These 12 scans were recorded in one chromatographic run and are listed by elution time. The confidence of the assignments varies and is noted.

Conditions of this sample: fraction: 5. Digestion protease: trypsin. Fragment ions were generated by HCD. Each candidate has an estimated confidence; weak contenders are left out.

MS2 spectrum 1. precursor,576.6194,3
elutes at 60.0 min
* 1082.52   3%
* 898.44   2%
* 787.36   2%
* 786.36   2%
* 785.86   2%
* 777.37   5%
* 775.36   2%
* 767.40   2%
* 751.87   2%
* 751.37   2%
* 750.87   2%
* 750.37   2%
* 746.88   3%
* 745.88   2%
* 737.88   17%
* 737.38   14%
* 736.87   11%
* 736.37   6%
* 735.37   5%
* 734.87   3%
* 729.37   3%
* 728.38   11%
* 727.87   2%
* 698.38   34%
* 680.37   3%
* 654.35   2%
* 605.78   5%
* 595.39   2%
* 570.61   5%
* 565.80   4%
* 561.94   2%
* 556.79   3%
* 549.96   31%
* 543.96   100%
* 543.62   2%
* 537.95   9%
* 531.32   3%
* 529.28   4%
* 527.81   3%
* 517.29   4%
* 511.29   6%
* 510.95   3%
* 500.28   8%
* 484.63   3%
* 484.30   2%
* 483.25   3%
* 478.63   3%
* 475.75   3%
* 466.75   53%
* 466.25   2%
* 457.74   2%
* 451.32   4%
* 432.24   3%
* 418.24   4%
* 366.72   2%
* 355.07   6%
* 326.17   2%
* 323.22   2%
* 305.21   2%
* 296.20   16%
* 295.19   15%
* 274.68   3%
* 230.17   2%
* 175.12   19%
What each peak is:
175.12 y1 +R
500.28 y4 +PLD
698.38 y6 +PT
274.68 b2²⁺ +(+304.21)-SR
366.72 b4²⁺ +PS
432.24 b5²⁺ +M
777.37 b11²⁺
483.25 y4-NH3
680.37 y6-H2O
767.40 y7-H3PO4
898.44 y8-H3PO4
1082.52 y10-H3PO4
531.32 b2-NH3
466.75 b6-H3PO4²⁺
565.80 b8-H3PO4²⁺
605.78 b8-H2O²⁺
728.38 b11-H3PO4²⁺
543.96 parent-H3PO4³⁺
570.61 parent-H2O³⁺
326.17 int(PLD)
305.21 cleaved tag
ID: (+304.21)-SRPSMS(+79.97)PTPLDR, 99%

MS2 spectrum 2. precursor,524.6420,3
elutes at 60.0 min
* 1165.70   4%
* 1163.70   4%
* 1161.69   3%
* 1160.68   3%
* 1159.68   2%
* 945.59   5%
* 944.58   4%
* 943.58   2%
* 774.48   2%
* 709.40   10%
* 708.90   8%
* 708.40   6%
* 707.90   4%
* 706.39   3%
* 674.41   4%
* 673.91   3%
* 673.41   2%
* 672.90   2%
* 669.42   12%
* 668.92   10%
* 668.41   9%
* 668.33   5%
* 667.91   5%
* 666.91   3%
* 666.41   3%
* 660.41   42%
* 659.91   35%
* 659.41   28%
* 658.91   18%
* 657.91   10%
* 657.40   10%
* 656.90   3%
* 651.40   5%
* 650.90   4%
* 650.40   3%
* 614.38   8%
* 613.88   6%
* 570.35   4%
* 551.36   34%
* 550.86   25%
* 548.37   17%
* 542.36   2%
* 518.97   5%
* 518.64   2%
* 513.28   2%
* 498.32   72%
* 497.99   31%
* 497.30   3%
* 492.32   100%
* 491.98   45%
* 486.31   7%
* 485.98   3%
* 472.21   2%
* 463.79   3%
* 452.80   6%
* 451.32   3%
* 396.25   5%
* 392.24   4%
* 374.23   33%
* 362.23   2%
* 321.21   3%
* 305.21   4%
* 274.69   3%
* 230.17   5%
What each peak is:
451.32 y1 +K(+304.21)
548.37 y2 +P
274.69 y2²⁺
396.25 y4²⁺ +SR
452.80 y5²⁺ +I
550.86 y7²⁺ +PV
472.21 b1 +(+304.21)-S(+79.97)
668.33 b3 +PV
774.48 y4-NH3
570.35 b3-H3PO4
463.79 b6-H3PO4²⁺
491.98 parent-H3PO4³⁺
518.64 parent-H2O³⁺
305.21 cleaved tag
551.36 y7²⁺ 13C
ID: (+304.21)-S(+79.97)PVISRPK(+304.21), 70%

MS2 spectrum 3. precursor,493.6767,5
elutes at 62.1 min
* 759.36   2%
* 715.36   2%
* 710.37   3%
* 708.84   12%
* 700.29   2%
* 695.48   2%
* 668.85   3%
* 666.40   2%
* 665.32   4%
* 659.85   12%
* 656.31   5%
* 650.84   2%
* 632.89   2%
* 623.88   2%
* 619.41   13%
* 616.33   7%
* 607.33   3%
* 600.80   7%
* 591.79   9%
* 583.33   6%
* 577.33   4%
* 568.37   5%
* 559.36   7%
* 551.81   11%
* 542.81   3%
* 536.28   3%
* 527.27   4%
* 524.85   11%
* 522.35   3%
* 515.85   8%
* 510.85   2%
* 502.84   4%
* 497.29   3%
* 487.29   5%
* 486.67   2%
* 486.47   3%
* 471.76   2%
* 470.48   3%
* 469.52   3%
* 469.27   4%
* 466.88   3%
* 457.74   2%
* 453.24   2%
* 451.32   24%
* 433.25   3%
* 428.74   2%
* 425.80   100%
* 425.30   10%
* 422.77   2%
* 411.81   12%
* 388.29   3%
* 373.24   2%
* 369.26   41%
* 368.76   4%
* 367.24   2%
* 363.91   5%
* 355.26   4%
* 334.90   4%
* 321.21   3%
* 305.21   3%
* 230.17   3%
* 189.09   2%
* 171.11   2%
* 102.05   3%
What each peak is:
451.32 y1 +K(+304.21)
522.35 y2 +A
619.41 y3 +P
471.76 y5²⁺ +RS(+79.97)
536.28 y6²⁺ +E
600.80 y7²⁺ +E
665.32 y8²⁺ +E
708.84 y9²⁺ +S
759.36 y10²⁺ +T
369.26 b1²⁺ +(+304.21)-K(+304.21)
425.80 b2²⁺ +L
524.85 b4²⁺ +PT
568.37 b5²⁺ +S
632.89 b6²⁺ +E
422.77 y5-H3PO4²⁺
487.29 y6-H3PO4²⁺
527.27 y6-H2O²⁺
551.81 y7-H3PO4²⁺
591.79 y7-H2O²⁺
616.33 y8-H3PO4²⁺
656.31 y8-H2O²⁺
659.85 y9-H3PO4²⁺
710.37 y10-H3PO4²⁺
515.85 b4-H2O²⁺
559.36 b5-H2O²⁺
623.88 b6-H2O²⁺
189.09 int(TS)
102.05 immonium E
305.21 cleaved tag
ID: (+304.21)-K(+304.21)LPTSEEERS(+79.97)PAK(+304.21), 99%

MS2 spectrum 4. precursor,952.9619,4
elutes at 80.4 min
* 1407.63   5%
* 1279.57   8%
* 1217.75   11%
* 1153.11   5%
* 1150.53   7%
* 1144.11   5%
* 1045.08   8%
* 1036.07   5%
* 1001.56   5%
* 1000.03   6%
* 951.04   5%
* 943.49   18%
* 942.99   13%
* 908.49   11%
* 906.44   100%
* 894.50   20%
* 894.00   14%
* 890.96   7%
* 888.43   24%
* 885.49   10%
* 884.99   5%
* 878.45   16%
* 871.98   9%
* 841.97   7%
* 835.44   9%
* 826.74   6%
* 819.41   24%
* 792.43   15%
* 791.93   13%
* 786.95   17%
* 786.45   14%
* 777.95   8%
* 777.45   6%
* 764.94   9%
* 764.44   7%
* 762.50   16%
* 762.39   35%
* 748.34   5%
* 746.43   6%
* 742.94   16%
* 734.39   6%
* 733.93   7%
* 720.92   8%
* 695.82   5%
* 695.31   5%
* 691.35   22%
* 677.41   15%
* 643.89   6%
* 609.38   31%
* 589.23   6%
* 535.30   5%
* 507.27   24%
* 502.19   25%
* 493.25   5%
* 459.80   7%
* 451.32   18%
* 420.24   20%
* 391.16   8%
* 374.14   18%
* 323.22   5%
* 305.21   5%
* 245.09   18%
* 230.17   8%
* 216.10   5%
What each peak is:
451.32 y1 +K(+304.21)
762.50 y4 +PTL
459.80 y5²⁺ +R
1217.75 y8 +PTT
609.38 y8²⁺
791.93 y11²⁺ +PTS(+79.97)
835.44 y12²⁺ +S
942.99 y14²⁺ +SQ
420.24 b1 +(+304.21)-D
507.27 b2 +S
691.35 b4 +PS
762.39 b5 +A
819.41 b6 +G
906.44 b7 +S
1150.53 b9 +PM(+15.99)
1279.57 b10 +E
1407.63 b11 +Q
643.89 y9-H3PO4²⁺
734.39 y10-H2O²⁺
742.94 y11-H3PO4²⁺
786.45 y12-H3PO4²⁺
890.96 y13-NH3²⁺
894.00 y14-H3PO4²⁺
888.43 b7-H2O
878.45 a7
216.10 int(QS)
245.09 int(PM(+15.99))
374.14 int(PM(+15.99)E)
502.19 int(PM(+15.99)EQ)
589.23 int(PM(+15.99)EQS)
305.21 cleaved tag
786.95 y12-H3PO4²⁺ 13C
792.43 y11²⁺ 13C
894.50 y14-H3PO4²⁺ 13C
943.49 y14²⁺ 13C
ID: (+304.21)-DSPSAGSPM(+15.99)EQSESTLSQSPTS(+79.97)PTTRPTLK(+304.21), 98%

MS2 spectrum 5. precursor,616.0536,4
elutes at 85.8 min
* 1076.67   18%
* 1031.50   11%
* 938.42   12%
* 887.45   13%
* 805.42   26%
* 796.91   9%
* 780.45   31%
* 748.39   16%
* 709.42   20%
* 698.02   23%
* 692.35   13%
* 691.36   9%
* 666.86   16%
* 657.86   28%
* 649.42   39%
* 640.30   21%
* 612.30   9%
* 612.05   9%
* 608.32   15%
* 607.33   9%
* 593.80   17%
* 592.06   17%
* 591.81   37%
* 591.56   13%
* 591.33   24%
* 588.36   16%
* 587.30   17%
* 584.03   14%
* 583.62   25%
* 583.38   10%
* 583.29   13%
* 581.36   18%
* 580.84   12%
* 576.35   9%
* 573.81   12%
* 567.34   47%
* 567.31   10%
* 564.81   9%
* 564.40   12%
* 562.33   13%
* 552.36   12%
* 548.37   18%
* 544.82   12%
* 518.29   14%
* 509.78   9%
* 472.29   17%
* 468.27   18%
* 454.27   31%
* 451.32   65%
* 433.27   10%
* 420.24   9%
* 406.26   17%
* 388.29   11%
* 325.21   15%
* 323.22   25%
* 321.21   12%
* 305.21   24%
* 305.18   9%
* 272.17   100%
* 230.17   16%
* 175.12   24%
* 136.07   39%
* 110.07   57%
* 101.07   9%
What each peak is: no assignments
ID: no confident match

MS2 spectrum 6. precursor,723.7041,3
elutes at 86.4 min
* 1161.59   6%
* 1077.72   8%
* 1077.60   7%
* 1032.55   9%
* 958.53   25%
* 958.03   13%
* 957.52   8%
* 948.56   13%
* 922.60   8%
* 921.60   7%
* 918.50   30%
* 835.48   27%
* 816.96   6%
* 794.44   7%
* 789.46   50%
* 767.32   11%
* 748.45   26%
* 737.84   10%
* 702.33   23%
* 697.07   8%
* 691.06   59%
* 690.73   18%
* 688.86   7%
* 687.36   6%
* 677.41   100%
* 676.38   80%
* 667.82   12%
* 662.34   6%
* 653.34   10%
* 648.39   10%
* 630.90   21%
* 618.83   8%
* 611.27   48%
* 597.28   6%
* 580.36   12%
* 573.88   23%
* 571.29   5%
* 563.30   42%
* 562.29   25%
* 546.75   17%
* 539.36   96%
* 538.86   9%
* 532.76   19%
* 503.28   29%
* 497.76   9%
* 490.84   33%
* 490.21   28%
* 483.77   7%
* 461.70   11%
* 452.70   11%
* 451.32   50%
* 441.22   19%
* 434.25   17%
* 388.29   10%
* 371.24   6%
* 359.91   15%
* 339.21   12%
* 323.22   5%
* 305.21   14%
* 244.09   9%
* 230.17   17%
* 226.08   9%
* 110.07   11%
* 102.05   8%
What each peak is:
451.32 y1 +K(+304.21)
580.36 y2 +E
677.41 y3 +P
339.21 y3²⁺
748.45 y4 +A
835.48 y5 +S
948.56 y6 +L
1077.60 y7 +E
434.25 b1 +(+304.21)-E
461.70 b5²⁺
490.21 b6²⁺ +G
546.75 b7²⁺ +L
611.27 b8²⁺ +E
667.82 b9²⁺ +L
503.28 b2-H3PO4
687.36 b4-H3PO4
767.32 b4-H2O
452.70 b5-H2O²⁺
441.22 b6-H3PO4²⁺
497.76 b7-H3PO4²⁺
562.29 b8-H3PO4²⁺
618.83 b9-H3PO4²⁺
662.34 b10-H3PO4²⁺
702.33 b10-H2O²⁺
737.84 b11-H2O²⁺
102.05 immonium E
110.07 immonium H
305.21 cleaved tag
ID: (+304.21)-ES(+79.97)PSHGLELSAPEK(+304.21), 95%

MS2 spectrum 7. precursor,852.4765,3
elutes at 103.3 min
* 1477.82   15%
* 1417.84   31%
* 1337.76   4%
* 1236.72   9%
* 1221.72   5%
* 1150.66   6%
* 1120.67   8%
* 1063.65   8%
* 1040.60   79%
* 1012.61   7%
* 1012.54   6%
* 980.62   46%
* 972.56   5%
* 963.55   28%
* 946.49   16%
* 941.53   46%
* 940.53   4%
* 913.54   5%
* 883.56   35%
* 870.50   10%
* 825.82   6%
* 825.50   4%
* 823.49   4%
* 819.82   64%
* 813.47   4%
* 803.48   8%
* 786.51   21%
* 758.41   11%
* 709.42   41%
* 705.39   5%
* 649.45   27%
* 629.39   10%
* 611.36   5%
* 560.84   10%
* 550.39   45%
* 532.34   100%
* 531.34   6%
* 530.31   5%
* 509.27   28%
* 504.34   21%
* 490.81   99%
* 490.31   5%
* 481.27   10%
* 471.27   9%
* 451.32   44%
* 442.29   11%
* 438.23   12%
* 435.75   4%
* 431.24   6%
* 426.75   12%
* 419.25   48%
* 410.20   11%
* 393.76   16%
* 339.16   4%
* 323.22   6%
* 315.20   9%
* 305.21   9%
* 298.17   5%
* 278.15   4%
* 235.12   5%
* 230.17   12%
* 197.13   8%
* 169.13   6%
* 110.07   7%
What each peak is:
451.32 y1 +K(+304.21)
550.39 y2 +V
649.45 y3 +V
786.51 y4 +H
393.76 y4²⁺
883.56 y5 +P
442.29 y5²⁺
980.62 y6 +P
490.81 y6²⁺
758.41 y11²⁺
1012.54 y17²⁺
419.25 b1 +(+304.21)-N
532.34 b2 +L
629.39 b3 +P
813.47 b5 +PS
870.50 b6 +G
941.53 b7 +A
1040.60 b8 +V
1236.72 b10 +PV
1337.76 b11 +T
1063.65 y7-H3PO4
1120.67 y8-H3PO4
560.84 y8-H3PO4²⁺
1221.72 y9-H3PO4
611.36 y9-H3PO4²⁺
1417.84 y11-H3PO4
963.55 y17-H3PO4²⁺
1477.82 b13-H3PO4
504.34 a2
913.54 a7
1012.61 a8
819.82 parent-H3PO4³⁺
169.13 int(VP-CO)
197.13 int(VP)
235.12 int(PH)
298.17 int(PVT)
339.16 int(PPSG)
410.20 int(PPSGA)
431.24 int(PPHV)
509.27 int(PPSGAV)
530.31 int(PPHVV)
110.07 immonium H
305.21 cleaved tag
ID: (+304.21)-NLPPSGAVPVTGT(+79.97)PPHVVK(+304.21), 98%

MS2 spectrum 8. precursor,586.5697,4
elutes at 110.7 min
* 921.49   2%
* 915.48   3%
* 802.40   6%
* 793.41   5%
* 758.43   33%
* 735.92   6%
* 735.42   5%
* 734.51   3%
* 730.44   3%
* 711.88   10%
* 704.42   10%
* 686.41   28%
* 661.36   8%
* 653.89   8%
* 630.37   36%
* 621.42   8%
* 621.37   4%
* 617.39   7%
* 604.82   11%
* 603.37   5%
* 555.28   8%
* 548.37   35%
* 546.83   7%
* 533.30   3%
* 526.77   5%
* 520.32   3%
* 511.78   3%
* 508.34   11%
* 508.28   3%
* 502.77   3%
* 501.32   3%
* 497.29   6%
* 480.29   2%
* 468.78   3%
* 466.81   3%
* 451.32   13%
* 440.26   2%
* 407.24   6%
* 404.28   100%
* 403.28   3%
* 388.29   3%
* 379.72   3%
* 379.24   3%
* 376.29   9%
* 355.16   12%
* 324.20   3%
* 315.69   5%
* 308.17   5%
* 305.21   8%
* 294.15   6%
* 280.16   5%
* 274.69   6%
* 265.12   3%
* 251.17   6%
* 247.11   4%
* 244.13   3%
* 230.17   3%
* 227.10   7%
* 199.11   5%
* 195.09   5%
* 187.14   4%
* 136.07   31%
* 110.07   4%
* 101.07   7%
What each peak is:
451.32 y1 +K(+304.21)
548.37 y2 +P
274.69 y2²⁺
802.40 y4 +SS(+79.97)
915.48 y5 +L
526.77 y6²⁺ +H
555.28 y7²⁺ +G
604.82 y8²⁺ +V
661.36 y9²⁺ +L
711.88 y10²⁺ +T
793.41 y11²⁺ +Y
404.28 b1 +(+304.21)-V
630.37 b3 +PE
758.43 b4 +Q
921.49 b5 +Y
617.39 y3-H3PO4
704.42 y4-H3PO4
376.29 a1
730.44 a4
195.09 int(GH)
199.11 int(PE-CO)
227.10 int(PE)
247.11 int(YT-H2O)
265.12 int(YT)
294.15 int(VGH)
308.17 int(GHL)
355.16 int(PEQ)
407.24 int(LVGH)
101.07 immonium Q
110.07 immonium H
136.07 immonium Y
305.21 cleaved tag
ID: (+304.21)-VPEQYTLVGHLSS(+79.97)PK(+304.21), 95%

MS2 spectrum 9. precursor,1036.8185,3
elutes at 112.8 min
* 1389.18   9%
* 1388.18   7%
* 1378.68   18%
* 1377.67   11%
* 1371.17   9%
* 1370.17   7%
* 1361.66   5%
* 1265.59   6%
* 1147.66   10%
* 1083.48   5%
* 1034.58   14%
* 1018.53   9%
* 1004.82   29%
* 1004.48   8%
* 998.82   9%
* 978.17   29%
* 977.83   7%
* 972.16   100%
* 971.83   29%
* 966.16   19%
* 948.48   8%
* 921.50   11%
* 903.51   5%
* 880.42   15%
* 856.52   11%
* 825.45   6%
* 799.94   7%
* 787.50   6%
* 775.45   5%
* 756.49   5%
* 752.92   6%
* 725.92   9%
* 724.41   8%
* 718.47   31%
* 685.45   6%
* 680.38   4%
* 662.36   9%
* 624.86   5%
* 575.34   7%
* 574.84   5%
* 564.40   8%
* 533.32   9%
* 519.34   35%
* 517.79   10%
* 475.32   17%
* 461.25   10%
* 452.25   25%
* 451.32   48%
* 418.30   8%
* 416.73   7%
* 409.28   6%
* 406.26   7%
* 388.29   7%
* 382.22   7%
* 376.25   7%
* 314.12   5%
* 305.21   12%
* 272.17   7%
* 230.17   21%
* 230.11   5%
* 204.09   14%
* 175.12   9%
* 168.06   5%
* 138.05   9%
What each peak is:
175.12 y1 +R
880.42 y8
418.30 b1 +(+304.21)-L
533.32 b2 +D
662.36 b3 +E
775.45 b4 +L
903.51 b5 +Q
1018.53 b6 +D
725.92 b7²⁺ +K(+304.21)
1361.66 b19-H3PO4²⁺
305.21 cleaved tag
ID: (+304.21)-LDELQDK(+304.21)SES(+79.97)LS(+79.97)DNATAFSNR, 35%; else (+304.21)-LDELQDK(+304.21)S(+79.97)ES(+79.97)LSDNATAFSNR, 25%; else (+304.21)-LDELQDK(+304.21)S(+79.97)ESLS(+79.97)DNATAFSNR, 20%

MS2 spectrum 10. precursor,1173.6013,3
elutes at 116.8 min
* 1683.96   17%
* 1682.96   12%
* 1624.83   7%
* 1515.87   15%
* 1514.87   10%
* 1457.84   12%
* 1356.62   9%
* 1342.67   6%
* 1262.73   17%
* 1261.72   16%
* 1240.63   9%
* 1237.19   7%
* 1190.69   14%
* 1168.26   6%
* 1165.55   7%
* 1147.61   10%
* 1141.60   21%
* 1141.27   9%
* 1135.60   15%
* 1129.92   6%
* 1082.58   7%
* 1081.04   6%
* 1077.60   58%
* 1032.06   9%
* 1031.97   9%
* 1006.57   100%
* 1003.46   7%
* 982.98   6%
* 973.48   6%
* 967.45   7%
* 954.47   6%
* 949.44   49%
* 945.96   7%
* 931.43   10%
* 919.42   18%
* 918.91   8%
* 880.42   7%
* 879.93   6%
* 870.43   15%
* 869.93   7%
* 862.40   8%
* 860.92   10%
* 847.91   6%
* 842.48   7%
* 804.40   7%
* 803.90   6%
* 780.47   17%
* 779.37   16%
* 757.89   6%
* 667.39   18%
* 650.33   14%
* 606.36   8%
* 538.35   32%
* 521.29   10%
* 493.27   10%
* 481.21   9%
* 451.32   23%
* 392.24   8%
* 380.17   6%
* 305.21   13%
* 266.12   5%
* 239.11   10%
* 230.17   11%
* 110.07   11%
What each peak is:
451.32 y1 +K(+304.21)
538.35 y2 +S
667.39 y3 +E
780.47 y4 +L
1006.57 y6 +PE
1077.60 y7 +A
1190.69 y8 +I
1261.72 y9 +A
1457.84 y11 +PV
1514.87 y12 +G
1682.96 y14 +PA
392.24 b1 +(+304.21)-S
521.29 b2 +E
650.33 b3 +E
779.37 b4 +E
880.42 b5 +T
1356.62 b9
918.91 b13²⁺
967.45 b14²⁺ +P
862.40 b5-H2O
949.44 b6-H3PO4
869.93 b13-H3PO4²⁺
239.11 int(TH)
266.12 int(HQ)
380.17 int(HQN)
481.21 int(THQN)
493.27 int(PAGPVA)
110.07 immonium H
305.21 cleaved tag
919.42 b13²⁺ 13C
1262.73 y9 13C
1515.87 y12 13C
1683.96 y14 13C
ID: (+304.21)-SEEETS(+79.97)PLVTHQNPAGPVAIAPELESK(+304.21), 85%

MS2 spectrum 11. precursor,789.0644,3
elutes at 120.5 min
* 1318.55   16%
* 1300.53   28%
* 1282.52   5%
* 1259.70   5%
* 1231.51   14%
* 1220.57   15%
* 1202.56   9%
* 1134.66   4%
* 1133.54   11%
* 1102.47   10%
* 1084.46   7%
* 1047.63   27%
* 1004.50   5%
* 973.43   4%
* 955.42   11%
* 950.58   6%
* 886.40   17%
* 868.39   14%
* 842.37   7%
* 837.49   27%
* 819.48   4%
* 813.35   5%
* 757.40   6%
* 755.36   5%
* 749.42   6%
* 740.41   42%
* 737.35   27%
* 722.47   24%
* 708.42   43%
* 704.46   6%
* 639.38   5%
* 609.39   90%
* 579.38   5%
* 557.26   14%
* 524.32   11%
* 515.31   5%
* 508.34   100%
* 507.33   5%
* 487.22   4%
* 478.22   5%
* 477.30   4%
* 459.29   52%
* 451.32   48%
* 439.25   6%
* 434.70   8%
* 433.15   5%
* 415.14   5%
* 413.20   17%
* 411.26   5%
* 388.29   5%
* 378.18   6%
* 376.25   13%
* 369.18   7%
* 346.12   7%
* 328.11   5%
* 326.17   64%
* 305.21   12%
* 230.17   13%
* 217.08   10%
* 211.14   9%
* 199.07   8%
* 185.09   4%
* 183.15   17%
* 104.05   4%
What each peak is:
451.32 y1 +K(+304.21)
508.34 y2 +G
609.39 y3 +T
722.47 y4 +L
837.49 y5 +D
950.58 y6 +L
1047.63 y7 +P
524.32 y7²⁺
1134.66 y8 +S
376.25 b1 +(+304.21)-A
557.26 b2 +T(+79.97)
755.36 b4 +PT
886.40 b5 +M
973.43 b6 +S
1102.47 b7 +E
1231.51 b8 +E
1318.55 b9 +S
704.46 y4-H2O
819.48 y5-H2O
515.31 y7-H2O²⁺
459.29 b2-H3PO4
737.35 b4-H2O
868.39 b5-H2O
955.42 b6-H2O
1004.50 b7-H3PO4
1084.46 b7-H2O
1133.54 b8-H3PO4
1220.57 b9-H3PO4
1300.53 b9-H2O
183.15 int(PL-CO)
185.09 int(SP)
199.07 int(SE-H2O)
211.14 int(PL)
217.08 int(SE)
326.17 int(PLD)
328.11 int(SEE-H2O)
346.12 int(SEE)
413.20 int(SPLD)
433.15 int(SEES)
439.25 int(PLDL)
104.05 immonium M
305.21 cleaved tag
ID: (+304.21)-AT(+79.97)PTMSEESPLDLTGK(+304.21), 99%

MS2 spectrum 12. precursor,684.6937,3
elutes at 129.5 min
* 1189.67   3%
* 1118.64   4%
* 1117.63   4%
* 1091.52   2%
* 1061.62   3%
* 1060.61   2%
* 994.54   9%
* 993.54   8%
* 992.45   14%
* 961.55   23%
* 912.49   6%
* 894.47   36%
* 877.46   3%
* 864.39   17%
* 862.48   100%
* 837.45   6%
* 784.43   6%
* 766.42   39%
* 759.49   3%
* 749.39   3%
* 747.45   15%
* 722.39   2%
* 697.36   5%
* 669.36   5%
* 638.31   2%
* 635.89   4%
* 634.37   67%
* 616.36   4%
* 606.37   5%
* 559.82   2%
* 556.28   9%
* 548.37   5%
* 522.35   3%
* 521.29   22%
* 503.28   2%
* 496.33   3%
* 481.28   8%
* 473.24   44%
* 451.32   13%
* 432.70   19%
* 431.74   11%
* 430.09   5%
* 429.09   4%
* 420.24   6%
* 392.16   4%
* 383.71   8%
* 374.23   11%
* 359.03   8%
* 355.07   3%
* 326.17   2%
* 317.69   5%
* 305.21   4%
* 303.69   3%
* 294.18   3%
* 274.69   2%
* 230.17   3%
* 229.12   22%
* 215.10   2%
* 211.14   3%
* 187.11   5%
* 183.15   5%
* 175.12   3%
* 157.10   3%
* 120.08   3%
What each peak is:
175.12 y1 +R
473.24 y4 +PNS
864.39 y7 +PLT(+79.97)
432.70 y7²⁺
992.45 y9 +GA
1091.52 y10 +V
420.24 b1 +(+304.21)-D
521.29 b2 +T
634.37 b3 +I
747.45 b4 +I
862.48 b5 +D
961.55 b6 +V
1060.61 b7 +V
1117.63 b8 +G
556.28 y5-H3PO4
669.36 y6-H3PO4
766.42 y7-H3PO4
383.71 y7-H3PO4²⁺
837.45 y8-H3PO4
894.47 y9-H3PO4
993.54 y10-H3PO4
503.28 b2-H2O
616.36 b3-H2O
606.37 a3
157.10 int(VG)
183.15 int(PL-CO)
187.11 int(DV-CO)
211.14 int(PL)
215.10 int(DV)
229.12 int(ID)
392.16 int(PLT(+79.97))
305.21 cleaved tag
994.54 y10-H3PO4 13C
1118.64 b8 13C
ID: (+304.21)-DTIIDVVGAPLT(+79.97)PNSR, 98%